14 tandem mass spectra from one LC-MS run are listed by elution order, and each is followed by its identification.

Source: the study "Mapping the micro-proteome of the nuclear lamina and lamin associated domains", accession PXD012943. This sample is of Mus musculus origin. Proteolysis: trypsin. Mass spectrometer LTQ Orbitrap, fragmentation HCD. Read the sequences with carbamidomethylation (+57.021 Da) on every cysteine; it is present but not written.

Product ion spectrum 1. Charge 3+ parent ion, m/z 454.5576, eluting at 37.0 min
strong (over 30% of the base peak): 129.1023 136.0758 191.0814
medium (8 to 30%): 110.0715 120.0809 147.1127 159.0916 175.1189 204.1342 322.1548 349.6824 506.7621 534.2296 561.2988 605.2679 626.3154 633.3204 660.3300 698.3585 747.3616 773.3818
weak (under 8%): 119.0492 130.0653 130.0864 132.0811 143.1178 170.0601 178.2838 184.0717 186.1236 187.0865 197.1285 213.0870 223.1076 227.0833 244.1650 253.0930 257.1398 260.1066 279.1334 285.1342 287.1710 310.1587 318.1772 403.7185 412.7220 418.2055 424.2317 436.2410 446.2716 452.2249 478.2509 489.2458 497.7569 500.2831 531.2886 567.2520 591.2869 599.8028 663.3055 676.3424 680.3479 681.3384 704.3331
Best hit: YWGSGLHDKNGK (confidence 0.99)
Elemental formula: C61H88N18O18
Calculated mass: 1360.6524 Da
Bonds covered: 9 of 11
Observed mass: 1360.651 Da
Peaks accounted for:
- y1 +K, 147.1127
- y2 +G, 204.1342
- y3 +N, 318.1772
- y4 +K, 446.2716
- y5 +D, 561.2988
- y6 +H, 698.3585
- y6²⁺, 349.6824
- y9²⁺ +SGL, 478.2509
- y10²⁺ +G, 506.7621
- y11²⁺ +W, 599.8028
- y1-H2O, 129.1023
- y1-NH3, 130.0864
- y2-H2O, 186.1236
- y6-H2O, 680.3479
- y10-H2O²⁺, 497.7569
- y11-NH3²⁺, 591.2869
- a2, 322.1548
- int(HD), 253.0930
- imm H, 110.0715
- imm Y, 136.0758
- imm W, 159.0916

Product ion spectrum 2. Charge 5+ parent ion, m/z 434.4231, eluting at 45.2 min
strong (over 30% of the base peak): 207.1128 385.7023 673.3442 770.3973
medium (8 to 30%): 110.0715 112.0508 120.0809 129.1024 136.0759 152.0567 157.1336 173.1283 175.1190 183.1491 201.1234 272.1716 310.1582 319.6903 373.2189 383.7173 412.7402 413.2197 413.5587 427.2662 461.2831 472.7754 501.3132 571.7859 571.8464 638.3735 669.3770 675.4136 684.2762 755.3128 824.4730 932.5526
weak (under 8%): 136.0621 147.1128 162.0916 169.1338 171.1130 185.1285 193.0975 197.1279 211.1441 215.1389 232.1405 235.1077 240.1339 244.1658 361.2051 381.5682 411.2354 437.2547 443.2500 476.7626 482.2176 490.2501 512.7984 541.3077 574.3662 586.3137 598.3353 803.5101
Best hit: SFDLGHSGGTGQSISVHKTPR (confidence 0.90)
Elemental formula: C92H146N30O31
Calculated mass: 2167.0770 Da
Bonds covered: 8 of 20
Observed mass: 2167.079 Da
Peaks accounted for:
- y1 +R, 175.1190
- y2 +P, 272.1716
- y3 +T, 373.2189
- y4 +K, 501.3132
- y5 +H, 638.3735
- y5²⁺, 319.6903
- y7 +SV, 824.4730
- y7²⁺, 412.7402
- y9²⁺ +SI, 512.7984
- b2 +SF, 235.1077
- a2, 207.1128
- imm H, 110.0715
- imm F, 120.0809

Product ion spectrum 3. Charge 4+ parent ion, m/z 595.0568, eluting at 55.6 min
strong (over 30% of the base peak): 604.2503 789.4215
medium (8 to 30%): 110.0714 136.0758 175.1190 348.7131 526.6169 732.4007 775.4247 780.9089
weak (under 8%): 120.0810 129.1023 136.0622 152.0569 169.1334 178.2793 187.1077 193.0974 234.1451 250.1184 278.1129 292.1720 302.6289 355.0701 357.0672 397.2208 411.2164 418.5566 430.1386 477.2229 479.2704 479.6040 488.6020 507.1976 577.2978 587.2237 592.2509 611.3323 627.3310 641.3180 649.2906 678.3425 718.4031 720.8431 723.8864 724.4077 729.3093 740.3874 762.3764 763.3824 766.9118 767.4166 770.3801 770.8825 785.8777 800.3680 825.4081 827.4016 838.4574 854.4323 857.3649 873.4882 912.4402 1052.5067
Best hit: RKYYLNVCRPLNPVPGCDR (confidence 0.99)
Elemental formula: C103H165N33O28S2
Calculated mass: 2376.1943 Da
Bonds covered: 10 of 18
Observed mass: 2376.198 Da
Peaks accounted for:
- y1 +R, 175.1190
- y4 +GCD, 507.1976
- y5 +P, 604.2503
- y5²⁺, 302.6289
- y7 +PV, 800.3680
- y12²⁺, 720.8431
- y13²⁺ +V, 770.3801
- y14²⁺ +N, 827.4016
- b4, 611.3323
- b5 +L, 724.4077
- b6 +N, 838.4574
- b9²⁺ +VCR, 627.3310
- b9³⁺, 418.5566
- b11²⁺ +PL, 732.4007
- b11³⁺, 488.6020
- b12²⁺ +N, 789.4215
- b12³⁺, 526.6169
- y5-NH3, 587.2237
- b6-NH3²⁺, 411.2164
- b11-NH3²⁺, 723.8864
- b12-NH3²⁺, 780.9089
- int(PGCD), 430.1386
- imm Y, 136.0758
- y13²⁺ iso1, 770.8825

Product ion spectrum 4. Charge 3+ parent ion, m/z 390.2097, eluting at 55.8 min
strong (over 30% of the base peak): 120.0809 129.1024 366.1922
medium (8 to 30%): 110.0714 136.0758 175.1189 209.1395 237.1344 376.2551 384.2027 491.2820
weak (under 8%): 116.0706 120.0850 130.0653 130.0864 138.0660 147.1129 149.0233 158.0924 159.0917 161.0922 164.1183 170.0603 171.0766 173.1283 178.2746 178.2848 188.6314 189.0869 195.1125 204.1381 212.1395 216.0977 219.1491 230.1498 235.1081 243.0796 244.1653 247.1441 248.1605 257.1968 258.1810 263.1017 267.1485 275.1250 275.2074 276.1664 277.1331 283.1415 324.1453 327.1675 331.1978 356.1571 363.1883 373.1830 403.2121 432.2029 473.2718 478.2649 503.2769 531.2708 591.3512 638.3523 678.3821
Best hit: HVFFFDTKK (confidence 0.99)
Elemental formula: C58H81N13O13
Calculated mass: 1167.6077 Da
Bonds covered: 7 of 8
Observed mass: 1167.607 Da
Peaks accounted for:
- y1 +K, 147.1129
- y2 +K, 275.2074
- y3 +T, 376.2551
- y3²⁺, 188.6314
- y4 +D, 491.2820
- y5 +F, 638.3523
- b2 +HV, 237.1344
- b3 +F, 384.2027
- b4 +F, 531.2708
- y1-H2O, 129.1024
- y1-NH3, 130.0864
- y2-H2O, 257.1968
- y2-NH3, 258.1810
- y4-H2O, 473.2718
- b3-H2O, 366.1922
- a2, 209.1395
- a4, 503.2769
- int(TK-H2O), 212.1395
- int(VF-CO), 219.1491
- int(TK), 230.1498
- int(FD-CO), 235.1081
- int(VF), 247.1441
- int(FD), 263.1017
- imm H, 110.0714
- imm F, 120.0809

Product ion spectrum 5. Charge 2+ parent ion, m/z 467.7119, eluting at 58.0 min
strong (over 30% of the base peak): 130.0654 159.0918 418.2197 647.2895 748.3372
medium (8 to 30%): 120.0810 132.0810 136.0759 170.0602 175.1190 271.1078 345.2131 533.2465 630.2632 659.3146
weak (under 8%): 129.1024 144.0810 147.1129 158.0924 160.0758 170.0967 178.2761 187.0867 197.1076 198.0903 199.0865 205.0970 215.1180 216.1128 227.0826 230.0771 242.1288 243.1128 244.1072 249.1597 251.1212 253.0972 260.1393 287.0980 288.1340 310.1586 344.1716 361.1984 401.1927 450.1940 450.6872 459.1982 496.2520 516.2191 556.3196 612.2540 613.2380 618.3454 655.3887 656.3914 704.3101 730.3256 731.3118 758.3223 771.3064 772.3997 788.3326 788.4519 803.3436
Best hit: WTNDGWR (confidence 0.99)
Elemental formula: C42H55N13O12
Calculated mass: 933.4093 Da
Bonds covered: 6 of 6
Observed mass: 933.409 Da
Peaks accounted for:
- y1 +R, 175.1190
- y2 +W, 361.1984
- y3 +G, 418.2197
- y4 +D, 533.2465
- y5 +N, 647.2895
- y6 +T, 748.3372
- b2 +WT, 288.1340
- y1-NH3, 158.0924
- y2-NH3, 344.1716
- y3-NH3, 401.1927
- y4-NH3, 516.2191
- y5-NH3, 630.2632
- y6-H2O, 730.3256
- y6-NH3, 731.3118
- a2, 260.1393
- parent-NH3²⁺, 459.1982
- int(GW-CO), 216.1128
- int(ND), 230.0771
- int(GW), 244.1072
- int(NDG), 287.0980
- imm W, 159.0918

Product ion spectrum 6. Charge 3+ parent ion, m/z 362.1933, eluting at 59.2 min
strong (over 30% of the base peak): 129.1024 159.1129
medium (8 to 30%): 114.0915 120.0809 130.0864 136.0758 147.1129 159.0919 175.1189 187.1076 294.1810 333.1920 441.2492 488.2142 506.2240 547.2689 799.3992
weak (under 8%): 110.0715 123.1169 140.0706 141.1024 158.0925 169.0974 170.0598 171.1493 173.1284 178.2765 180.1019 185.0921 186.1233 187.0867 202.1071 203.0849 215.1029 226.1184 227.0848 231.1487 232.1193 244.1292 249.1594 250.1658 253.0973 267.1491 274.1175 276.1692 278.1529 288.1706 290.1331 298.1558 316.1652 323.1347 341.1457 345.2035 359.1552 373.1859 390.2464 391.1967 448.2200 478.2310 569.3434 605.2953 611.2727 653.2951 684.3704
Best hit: SVVDDKFFK (confidence 0.99)
Elemental formula: C51H77N11O15
Calculated mass: 1083.5601 Da
Bonds covered: 7 of 8
Observed mass: 1083.558 Da
Peaks accounted for:
- y1 +K, 147.1129
- y2 +F, 294.1810
- y3 +F, 441.2492
- y4 +K, 569.3434
- y5 +D, 684.3704
- y6 +D, 799.3992
- b2 +SV, 187.1076
- y1-H2O, 129.1024
- y1-NH3, 130.0864
- y2-H2O, 276.1692
- y6-H2O²⁺, 391.1967
- b2-H2O, 169.0974
- a2, 159.1129
- int(VD), 215.1029
- int(DK), 244.1292
- int(DDK), 359.1552
- int(DDKF), 506.2240
- imm F, 120.0809

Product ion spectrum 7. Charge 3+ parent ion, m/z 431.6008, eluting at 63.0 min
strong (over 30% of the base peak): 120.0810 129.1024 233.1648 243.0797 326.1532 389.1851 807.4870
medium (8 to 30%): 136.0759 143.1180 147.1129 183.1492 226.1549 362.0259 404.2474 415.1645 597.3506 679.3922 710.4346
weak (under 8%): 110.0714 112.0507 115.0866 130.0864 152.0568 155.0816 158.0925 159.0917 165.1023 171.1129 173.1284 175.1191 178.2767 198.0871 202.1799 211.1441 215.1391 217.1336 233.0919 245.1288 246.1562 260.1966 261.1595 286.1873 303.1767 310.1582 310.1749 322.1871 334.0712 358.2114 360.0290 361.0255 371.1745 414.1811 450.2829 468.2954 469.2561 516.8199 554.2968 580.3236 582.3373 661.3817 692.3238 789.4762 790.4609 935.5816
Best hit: FLPKPLFFRK (confidence 0.99)
Elemental formula: C67H101N15O11
Calculated mass: 1291.7805 Da
Bonds covered: 7 of 9
Observed mass: 1291.781 Da
Peaks accounted for:
- y1 +K, 147.1129
- y3 +FR, 450.2829
- y4 +F, 597.3506
- y5 +L, 710.4346
- y6 +P, 807.4870
- y6²⁺, 404.2474
- y7 +K, 935.5816
- y7²⁺, 468.2954
- y8²⁺ +P, 516.8199
- b2 +FL, 261.1595
- b3 +P, 358.2114
- y1-H2O, 129.1024
- y1-NH3, 130.0864
- y2-NH3, 286.1873
- y3-NH3²⁺, 217.1336
- y4-NH3, 580.3236
- y6-NH3, 790.4609
- a2, 233.1648
- int(LP-CO), 183.1492
- int(LP), 211.1441
- int(PK), 226.1549
- int(PLFFR), 661.3817
- imm F, 120.0810

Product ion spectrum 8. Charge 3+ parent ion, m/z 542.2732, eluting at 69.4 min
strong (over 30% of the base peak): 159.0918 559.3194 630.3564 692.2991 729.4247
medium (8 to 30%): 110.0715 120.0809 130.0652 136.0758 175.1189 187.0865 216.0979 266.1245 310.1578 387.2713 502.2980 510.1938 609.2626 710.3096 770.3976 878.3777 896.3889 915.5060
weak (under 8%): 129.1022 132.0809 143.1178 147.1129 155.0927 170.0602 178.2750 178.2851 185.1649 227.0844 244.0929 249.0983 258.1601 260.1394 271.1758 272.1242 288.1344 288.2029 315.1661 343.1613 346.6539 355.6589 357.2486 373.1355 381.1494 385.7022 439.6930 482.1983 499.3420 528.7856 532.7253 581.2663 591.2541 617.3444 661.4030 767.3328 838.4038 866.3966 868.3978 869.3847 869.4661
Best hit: HQDEVTWVAGDVIR (confidence 0.99)
Elemental formula: C71H109N21O23
Calculated mass: 1623.8005 Da
Bonds covered: 12 of 13
Observed mass: 1623.798 Da
Peaks accounted for:
- y1 +R, 175.1189
- y2 +I, 288.2029
- y3 +V, 387.2713
- y4 +D, 502.2980
- y5 +G, 559.3194
- y6 +A, 630.3564
- y7 +V, 729.4247
- y8 +W, 915.5060
- b2 +HQ, 266.1245
- b3 +D, 381.1494
- b4 +E, 510.1938
- b5 +V, 609.2626
- b6 +T, 710.3096
- b6²⁺, 355.6589
- b7 +W, 896.3889
- y2-NH3, 271.1758
- b2-NH3, 249.0983
- b5-H2O, 591.2541
- b6-H2O, 692.2991
- b6-H2O²⁺, 346.6539
- b7-H2O, 878.3777
- b7-H2O²⁺, 439.6930
- a4, 482.1983
- a5, 581.2663
- a7, 868.3978
- int(QD-CO), 216.0979
- int(QD), 244.0929
- int(TW-CO), 260.1394
- int(GDV), 272.1242
- int(TW), 288.1344
- int(VAGD), 343.1613
- int(QDE), 373.1355
- imm H, 110.0715
- imm W, 159.0918

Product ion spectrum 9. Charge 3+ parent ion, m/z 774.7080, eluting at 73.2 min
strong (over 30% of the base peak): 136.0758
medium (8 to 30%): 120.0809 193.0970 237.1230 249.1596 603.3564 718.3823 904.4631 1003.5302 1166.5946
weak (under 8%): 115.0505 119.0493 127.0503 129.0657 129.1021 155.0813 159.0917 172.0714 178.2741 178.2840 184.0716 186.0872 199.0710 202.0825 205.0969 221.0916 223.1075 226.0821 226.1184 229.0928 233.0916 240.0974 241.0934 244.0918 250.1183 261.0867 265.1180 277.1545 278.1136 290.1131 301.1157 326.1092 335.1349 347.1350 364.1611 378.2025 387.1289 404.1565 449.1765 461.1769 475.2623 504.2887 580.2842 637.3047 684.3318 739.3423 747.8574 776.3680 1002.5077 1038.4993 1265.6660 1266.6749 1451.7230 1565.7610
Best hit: IYTYSENGEVYVWDVNSRK (confidence 0.99)
Elemental formula: C105H152N26O34
Calculated mass: 2321.0964 Da
Bonds covered: 11 of 18
Observed mass: 2321.102 Da
Peaks accounted for:
- y4, 504.2887
- y5 +V, 603.3564
- y6 +D, 718.3823
- y7 +W, 904.4631
- y8 +V, 1003.5302
- y9 +Y, 1166.5946
- y10 +V, 1265.6660
- y12 +GE, 1451.7230
- y13 +N, 1565.7610
- b2 +IY, 277.1545
- b3 +T, 378.2025
- y1-H2O, 129.1021
- a2, 249.1596
- int(NG), 172.0714
- int(NS-H2O), 184.0716
- int(NS), 202.0825
- int(EN-H2O), 226.0821
- int(YT-CO), 237.1230
- int(EN), 244.0918
- int(YT), 265.1180
- int(ENG), 301.1157
- imm Y, 136.0758
- imm W, 159.0917
- y10 iso1, 1266.6749

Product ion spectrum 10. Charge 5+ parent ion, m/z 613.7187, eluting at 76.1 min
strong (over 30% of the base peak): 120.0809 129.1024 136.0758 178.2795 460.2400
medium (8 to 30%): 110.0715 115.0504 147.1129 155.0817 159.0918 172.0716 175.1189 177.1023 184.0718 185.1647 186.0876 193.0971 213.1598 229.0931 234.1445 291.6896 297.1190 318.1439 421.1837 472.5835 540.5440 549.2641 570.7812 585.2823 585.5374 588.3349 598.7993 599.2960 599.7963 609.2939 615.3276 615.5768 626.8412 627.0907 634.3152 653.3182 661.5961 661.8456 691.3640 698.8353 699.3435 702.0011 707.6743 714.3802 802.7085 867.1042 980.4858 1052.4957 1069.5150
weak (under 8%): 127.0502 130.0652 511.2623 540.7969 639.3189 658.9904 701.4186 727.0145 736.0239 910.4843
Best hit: DRKPLQEDDVAEIQHAEEFLIKPESK (confidence 0.90)
Elemental formula: C134H214N36O46
Calculated mass: 3063.5513 Da
Bonds covered: 12 of 25
Observed mass: 3063.557 Da
Peaks accounted for:
- y1 +K, 147.1129
- y2 +S, 234.1445
- y4 +PE, 460.2400
- y5 +K, 588.3349
- y6 +I, 701.4186
- y12²⁺, 714.3802
- b9²⁺, 549.2641
- b10²⁺ +V, 598.7993
- b11²⁺ +A, 634.3152
- b12²⁺ +E, 698.8353
- b17³⁺, 658.9904
- b18²⁺ +E, 1052.4957
- b18³⁺, 702.0011
- y1-H2O, 129.1024
- imm H, 110.0715
- imm F, 120.0809
- b10²⁺ iso1, 599.2960
- b10²⁺ iso2, 599.7963
- b12²⁺ iso1, 699.3435

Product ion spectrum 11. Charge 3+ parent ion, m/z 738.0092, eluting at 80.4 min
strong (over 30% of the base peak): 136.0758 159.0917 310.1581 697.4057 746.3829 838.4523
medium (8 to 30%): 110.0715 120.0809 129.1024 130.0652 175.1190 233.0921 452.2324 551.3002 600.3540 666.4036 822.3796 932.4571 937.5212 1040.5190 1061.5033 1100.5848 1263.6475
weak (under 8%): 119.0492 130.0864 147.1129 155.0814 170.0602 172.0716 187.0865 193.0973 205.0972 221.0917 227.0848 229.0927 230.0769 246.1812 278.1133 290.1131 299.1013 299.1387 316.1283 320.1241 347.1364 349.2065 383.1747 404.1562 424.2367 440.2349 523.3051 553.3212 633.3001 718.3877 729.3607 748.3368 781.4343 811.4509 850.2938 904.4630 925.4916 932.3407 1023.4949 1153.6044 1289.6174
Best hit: WCNTCQVYYVGDLIQHR (confidence 0.99)
Elemental formula: C97H142N28O28S2
Calculated mass: 2210.9990 Da
Bonds covered: 10 of 16
Observed mass: 2211.006 Da
Peaks accounted for:
- y1 +R, 175.1190
- y3 +QH, 440.2349
- y4 +I, 553.3212
- y5 +L, 666.4036
- y6 +D, 781.4343
- y7 +G, 838.4523
- y8 +V, 937.5212
- y9 +Y, 1100.5848
- y10 +Y, 1263.6475
- b6, 850.2938
- b7-NH3, 932.3407
- imm H, 110.0715
- imm Y, 136.0758
- imm W, 159.0917

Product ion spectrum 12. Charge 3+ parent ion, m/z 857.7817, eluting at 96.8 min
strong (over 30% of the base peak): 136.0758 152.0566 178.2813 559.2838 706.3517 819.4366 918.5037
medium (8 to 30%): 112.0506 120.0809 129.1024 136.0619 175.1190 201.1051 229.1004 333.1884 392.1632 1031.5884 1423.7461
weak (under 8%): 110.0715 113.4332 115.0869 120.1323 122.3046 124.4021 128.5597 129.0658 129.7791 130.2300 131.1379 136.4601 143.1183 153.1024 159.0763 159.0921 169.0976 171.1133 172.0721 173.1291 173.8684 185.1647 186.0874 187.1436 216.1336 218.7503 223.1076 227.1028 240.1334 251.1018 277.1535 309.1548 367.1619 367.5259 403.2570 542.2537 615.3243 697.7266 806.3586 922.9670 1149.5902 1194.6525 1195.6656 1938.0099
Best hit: SKLQSYVNAGTPMYLVIFPEGTR (confidence 0.90)
Elemental formula: C117H183N29O34S
Calculated mass: 2570.3203 Da
Bonds covered: 10 of 22
Observed mass: 2570.323 Da
Peaks accounted for:
- y1 +R, 175.1190
- y3 +GT, 333.1884
- y5 +PE, 559.2838
- y6 +F, 706.3517
- y7 +I, 819.4366
- y8 +V, 918.5037
- y9 +L, 1031.5884
- y10 +Y, 1194.6525
- b2 +SK, 216.1336
- b11, 1149.5902
- y4-NH3²⁺, 223.1076
- y5-NH3, 542.2537
- int(AG), 129.0658
- int(GT), 159.0763
- int(NA), 186.0874
- int(PM-CO), 201.1051
- int(PE), 227.1028
- int(PM), 229.1004
- int(SY), 251.1018
- int(YL), 277.1535
- int(PMY), 392.1632
- imm F, 120.0809
- imm Y, 136.0758
- y10 iso1, 1195.6656

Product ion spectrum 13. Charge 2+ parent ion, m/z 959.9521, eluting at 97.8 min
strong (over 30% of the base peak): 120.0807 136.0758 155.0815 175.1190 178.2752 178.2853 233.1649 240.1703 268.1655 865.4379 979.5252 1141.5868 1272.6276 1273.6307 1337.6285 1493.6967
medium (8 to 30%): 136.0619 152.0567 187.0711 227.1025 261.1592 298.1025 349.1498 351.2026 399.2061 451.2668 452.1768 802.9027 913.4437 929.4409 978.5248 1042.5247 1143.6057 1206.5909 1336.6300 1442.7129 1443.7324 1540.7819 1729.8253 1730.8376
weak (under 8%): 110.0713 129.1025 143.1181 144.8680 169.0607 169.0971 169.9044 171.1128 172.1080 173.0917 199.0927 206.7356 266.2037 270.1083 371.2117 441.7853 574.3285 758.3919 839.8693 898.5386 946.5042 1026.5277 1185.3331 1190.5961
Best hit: EGEPGIM[Oxidation]YLTTMELYR (confidence 0.85); or something else (confidence 0.15)
Elemental formula: C84H131N19O28S2
Calculated mass: 1917.8852 Da
Bonds covered: 6 of 15
Observed mass: 1917.890 Da
Peaks accounted for:
- y1 +R, 175.1190
- y3 +LY, 451.2668
- y7, 913.4437
- y8 +L, 1026.5277
- y10 +M[Oxidation]Y, 1336.6300
- b2 +EG, 187.0711
- y10-CH4SO, 1272.6276
- b2-H2O, 169.0607
- b3-H2O, 298.1025
- b5-H2O, 452.1768
- imm Y, 136.0758

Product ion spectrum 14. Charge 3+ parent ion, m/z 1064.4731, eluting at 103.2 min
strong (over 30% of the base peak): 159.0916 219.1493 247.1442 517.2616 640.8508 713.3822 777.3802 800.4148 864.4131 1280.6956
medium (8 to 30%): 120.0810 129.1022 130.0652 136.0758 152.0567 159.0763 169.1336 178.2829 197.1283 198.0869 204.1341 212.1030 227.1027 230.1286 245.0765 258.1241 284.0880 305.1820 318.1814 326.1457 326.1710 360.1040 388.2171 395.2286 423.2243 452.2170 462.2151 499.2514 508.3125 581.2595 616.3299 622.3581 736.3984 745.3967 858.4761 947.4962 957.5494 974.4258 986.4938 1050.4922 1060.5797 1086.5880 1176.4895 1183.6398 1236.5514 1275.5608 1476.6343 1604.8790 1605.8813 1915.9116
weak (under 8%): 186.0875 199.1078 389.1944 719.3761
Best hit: VFAWGMGTNYQLGTGQDEDAWSPVEM[Oxidation]TGK (confidence 0.90)
Elemental formula: C140H203N35O47S2
Calculated mass: 3190.4012 Da
Bonds covered: 10 of 28
Observed mass: 3190.397 Da
Peaks accounted for:
- y2 +GK, 204.1341
- y3 +T, 305.1820
- y4 +M[Oxidation], 452.2170
- y5 +E, 581.2595
- y7 +PV, 777.3802
- y7²⁺, 389.1944
- y8 +S, 864.4131
- y9 +W, 1050.4922
- y11 +DA, 1236.5514
- b2 +VF, 247.1442
- b3 +A, 318.1814
- y1-H2O, 129.1022
- y4-CH4SO, 388.2171
- y5-CH4SO, 517.2616
- y6-CH4SO, 616.3299
- y7-CH4SO, 713.3822
- y8-CH4SO, 800.4148
- y9-CH4SO, 986.4938
- a2, 219.1493
- int(PVE), 326.1710
- int(DED), 360.1040
- int(FAWG), 462.2151
- imm F, 120.0810
- imm Y, 136.0758
- imm W, 159.0916